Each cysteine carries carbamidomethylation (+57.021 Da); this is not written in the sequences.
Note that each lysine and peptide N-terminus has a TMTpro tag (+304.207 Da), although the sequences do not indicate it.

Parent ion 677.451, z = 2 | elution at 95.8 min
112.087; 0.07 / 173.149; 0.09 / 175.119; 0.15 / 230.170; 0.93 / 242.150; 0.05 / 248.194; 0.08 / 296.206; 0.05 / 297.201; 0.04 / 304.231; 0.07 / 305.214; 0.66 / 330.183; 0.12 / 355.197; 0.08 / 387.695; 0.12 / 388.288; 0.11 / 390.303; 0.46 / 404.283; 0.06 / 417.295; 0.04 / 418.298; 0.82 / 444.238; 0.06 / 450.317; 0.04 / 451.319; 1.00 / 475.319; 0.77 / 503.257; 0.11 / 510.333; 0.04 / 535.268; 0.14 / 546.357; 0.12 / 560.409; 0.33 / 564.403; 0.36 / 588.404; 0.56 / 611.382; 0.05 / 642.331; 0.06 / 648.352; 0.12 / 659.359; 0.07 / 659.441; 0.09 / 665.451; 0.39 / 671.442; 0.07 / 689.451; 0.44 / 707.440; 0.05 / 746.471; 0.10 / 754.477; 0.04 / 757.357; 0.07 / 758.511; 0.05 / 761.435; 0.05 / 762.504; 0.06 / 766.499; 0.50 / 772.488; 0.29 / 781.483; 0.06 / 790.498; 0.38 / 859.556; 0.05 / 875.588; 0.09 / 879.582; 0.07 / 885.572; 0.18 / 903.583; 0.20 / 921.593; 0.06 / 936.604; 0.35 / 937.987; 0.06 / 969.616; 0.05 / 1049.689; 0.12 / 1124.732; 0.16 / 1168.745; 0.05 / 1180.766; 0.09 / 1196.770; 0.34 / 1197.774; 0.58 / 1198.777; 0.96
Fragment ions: {"y1": 451.319, "y2": 564.403, "y3": 665.451, "y4": 766.499, "y5": 879.582, "y6": 936.604, "b1": 418.298, "b2": 475.319, "b3": 588.404, "b4": 689.451, "b5": 790.498, "b6": 903.583, "b4-18": 671.442, "b5-18": 772.488, "b6-18": 885.572, "a1": 390.303, "a3": 560.409, "a5": 762.504, "a6": 875.588, "tag ion": 305.214}
Interpretation: LGITTIK 0.99
Cleavages seen: 6 of 6; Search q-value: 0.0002; Protein match: Glycine amidinotransferase, mitochondrial (GATM, P50440); Taxon: Homo sapiens
Likely interfering peptide: IQLVEEELDRAQER/3 at m/z 678.04, with y1 175.119, y4 503.257, b2 546.357, y5 659.359, b3 659.441, b4 758.511

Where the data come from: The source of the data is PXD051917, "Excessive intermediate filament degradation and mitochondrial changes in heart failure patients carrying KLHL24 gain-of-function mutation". The material is from Homo sapiens. The sample was digested using trypsin. The peptide ions were fragmented by HCD; the mass spectrometer was Orbitrap Exploris 480.